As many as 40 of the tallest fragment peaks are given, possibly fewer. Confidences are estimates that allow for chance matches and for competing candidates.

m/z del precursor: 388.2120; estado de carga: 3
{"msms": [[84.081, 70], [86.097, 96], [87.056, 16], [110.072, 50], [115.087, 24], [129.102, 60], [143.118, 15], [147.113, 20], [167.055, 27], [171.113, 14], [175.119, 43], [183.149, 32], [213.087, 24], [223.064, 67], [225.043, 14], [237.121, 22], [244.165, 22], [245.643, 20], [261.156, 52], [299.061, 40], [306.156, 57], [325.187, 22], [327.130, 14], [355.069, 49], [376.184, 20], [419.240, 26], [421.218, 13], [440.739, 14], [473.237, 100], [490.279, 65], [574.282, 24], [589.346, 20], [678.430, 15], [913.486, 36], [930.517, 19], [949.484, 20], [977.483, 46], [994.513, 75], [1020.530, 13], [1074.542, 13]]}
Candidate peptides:
- PAHIAVTPDNK (prob. 99%)
PTMs: none
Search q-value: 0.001
Protein: YNCE-like beta-propeller domain-containing protein (NCAV_0415, A0A2K5APS5)
Measured neutral mass: 1161.614 Da
Order not shown by the fragments: P1-H3
Interpreted peaks: {"473.24": "y4", "86.10": "immonium L/I", "84.08": "immonium K-NH3", "490.28": "b5", "129.10": "y1-H2O", "306.16": "b3", "261.16": "y2", "110.07": "immonium H", "419.24": "b4", "574.28": "y5", "213.09": "int(PD)", "237.12": "y4^2", "245.64": "b5^2", "147.11": "y1", "376.18": "y3", "589.35": "b6", "87.06": "immonium N", "143.12": "int(AV-CO)", "171.11": "int(AV)", "327.13": "int(PDN)"}

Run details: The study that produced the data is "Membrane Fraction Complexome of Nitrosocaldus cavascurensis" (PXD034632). Species sampled: Candidatus Nitrosocaldus cavascurensis. Sample details: material: cell membrane fraction; medium: freshwater medium with 1 mM ammonium chloride and 1 mM pyruvate; setting: bioreactor batch culture at 68 °C, pH 7.0; extract: n-dodecyl-beta-D-maltoside solubilized membrane proteins, blue-native PAGE gel bands. The protease here was trypsin. Data acquired on Q Exactive HF. The peak lists were processed by MaxQuant, which moves fragments of known charge to their 1+ m/z.